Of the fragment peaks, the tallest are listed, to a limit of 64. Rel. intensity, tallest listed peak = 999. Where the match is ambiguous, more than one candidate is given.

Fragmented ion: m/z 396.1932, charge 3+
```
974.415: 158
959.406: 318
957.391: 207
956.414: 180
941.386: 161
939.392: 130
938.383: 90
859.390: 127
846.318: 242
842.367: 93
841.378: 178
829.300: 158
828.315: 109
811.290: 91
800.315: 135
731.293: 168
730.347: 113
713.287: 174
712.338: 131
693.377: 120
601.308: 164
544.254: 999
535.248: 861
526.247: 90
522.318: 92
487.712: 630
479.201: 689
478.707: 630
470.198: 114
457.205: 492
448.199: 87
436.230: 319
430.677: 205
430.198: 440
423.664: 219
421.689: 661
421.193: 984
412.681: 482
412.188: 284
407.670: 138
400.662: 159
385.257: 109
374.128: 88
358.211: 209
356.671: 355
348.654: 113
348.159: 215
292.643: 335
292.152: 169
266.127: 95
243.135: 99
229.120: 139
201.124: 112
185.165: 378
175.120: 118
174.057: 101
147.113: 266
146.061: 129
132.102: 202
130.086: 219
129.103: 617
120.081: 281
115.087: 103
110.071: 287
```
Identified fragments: 147.113 [y1 +K], 730.347 [y6], 859.390 [y7 +E], 430.198 [y7^2], 974.415 [y8 +D], 487.712 [y8^2], 544.254 [y9^2 +L], 828.315 [b7], 941.386 [b8 +I], 129.103 [y1-H2O], 130.086 [y1-NH3], 712.338 [y6-H2O], 356.671 [y6-H2O^2], 841.378 [y7-H2O], 842.367 [y7-NH3], 421.193 [y7-H2O^2], 421.689 [y7-NH3^2], 956.414 [y8-H2O], 957.391 [y8-NH3], 478.707 [y8-H2O^2], 479.201 [y8-NH3^2], 535.248 [y9-H2O^2], 185.165 [a2], 800.315 [a7], 201.124 [internal LD-CO], 229.120 [internal LD], 120.081 [Imm-F]
Suggested sequence: VLDEEFGIVK + a calcium ion in place of two protons (+37.947 Da) (site open) (highly likely, 90%)
Measured neutral mass: 1185.558 Da

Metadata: Species of origin: Triticum aestivum. Sample conditions: material: protoplasts; genotype: transient expression of TaSGT1-GFP; treatment: bait TaSGT1-GFP; time: 16 h after transfection; extract: immunoprecipitation eluate. The enzyme used for digestion was trypsin. Precursors were fragmented using HCD.